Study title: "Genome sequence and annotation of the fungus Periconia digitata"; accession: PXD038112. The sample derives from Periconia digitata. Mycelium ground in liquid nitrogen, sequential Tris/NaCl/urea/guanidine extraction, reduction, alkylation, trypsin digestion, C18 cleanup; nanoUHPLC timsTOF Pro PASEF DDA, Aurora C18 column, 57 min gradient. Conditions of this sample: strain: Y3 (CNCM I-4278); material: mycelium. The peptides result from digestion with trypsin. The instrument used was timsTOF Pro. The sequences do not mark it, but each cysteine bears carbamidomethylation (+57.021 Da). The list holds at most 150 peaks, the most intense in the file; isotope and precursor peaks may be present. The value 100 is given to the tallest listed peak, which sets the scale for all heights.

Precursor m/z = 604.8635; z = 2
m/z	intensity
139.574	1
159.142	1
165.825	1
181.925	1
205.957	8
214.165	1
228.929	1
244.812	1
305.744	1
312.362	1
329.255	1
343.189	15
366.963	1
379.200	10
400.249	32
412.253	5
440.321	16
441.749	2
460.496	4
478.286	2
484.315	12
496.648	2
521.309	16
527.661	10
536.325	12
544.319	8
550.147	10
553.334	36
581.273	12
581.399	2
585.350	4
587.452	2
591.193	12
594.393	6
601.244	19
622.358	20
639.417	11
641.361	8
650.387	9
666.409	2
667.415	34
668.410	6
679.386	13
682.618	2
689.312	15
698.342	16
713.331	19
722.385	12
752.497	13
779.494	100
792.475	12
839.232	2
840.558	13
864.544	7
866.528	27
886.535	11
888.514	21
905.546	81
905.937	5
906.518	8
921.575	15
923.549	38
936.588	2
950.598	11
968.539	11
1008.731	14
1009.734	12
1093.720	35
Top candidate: none found